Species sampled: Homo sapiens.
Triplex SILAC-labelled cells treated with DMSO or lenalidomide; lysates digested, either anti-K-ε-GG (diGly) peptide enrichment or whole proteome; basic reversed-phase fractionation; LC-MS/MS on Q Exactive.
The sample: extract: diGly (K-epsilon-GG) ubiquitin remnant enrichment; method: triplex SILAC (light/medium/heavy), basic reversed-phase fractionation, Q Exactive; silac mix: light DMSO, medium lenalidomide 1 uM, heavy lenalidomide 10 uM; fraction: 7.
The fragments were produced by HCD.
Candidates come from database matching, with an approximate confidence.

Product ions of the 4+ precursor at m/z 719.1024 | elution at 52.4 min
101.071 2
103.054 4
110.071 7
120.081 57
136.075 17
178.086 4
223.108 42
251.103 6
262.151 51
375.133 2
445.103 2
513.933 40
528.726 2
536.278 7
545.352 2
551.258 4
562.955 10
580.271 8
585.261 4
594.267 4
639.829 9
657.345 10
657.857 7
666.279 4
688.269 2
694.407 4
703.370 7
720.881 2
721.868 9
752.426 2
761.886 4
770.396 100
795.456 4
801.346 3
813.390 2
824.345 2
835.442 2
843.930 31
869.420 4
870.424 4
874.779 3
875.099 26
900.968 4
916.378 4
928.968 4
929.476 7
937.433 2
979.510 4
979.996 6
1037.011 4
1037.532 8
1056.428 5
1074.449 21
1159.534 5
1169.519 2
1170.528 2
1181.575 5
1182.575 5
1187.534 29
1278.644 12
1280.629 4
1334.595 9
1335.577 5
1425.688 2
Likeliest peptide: SYGQDHLDTGLFPEKPRNGVLGDSRD 90%
Mods: none | Chemical formula: C123H189N37O43 | Calculated mass: 2872.3740 Da | Explained intensity: 72% | Organism: Homo sapiens | Order not shown by the fragments: S1-Y2, G3-H6, K15-D26
Ion assignments:
101.071	imm(Q)
110.071	imm(H)
120.081	imm(F)
136.075	imm(Y)
223.108	a2
251.103	b2
513.933	y14^3
528.726	b10-H2O^2
562.955	y15^3
585.261	b11-H2O^2
594.267	b11^2
657.345	y12^2
688.269	b6
721.868	y13^2
761.886	y14-NH3^2
770.396	y14^2
801.346	b7
843.930	y15^2
875.099	y24^3
916.378	b8
928.968	y17^2
929.476	y17^2 M+1
979.510	y18^2
1037.011	y19^2
1056.428	b10-H2O
1074.449	b10
1159.534	a11
1169.519	b11-H2O
1170.528	b11-H2O M+1
1182.575	b22-H2O^2
1187.534	b11
1334.595	b12
1425.688	y13-NH3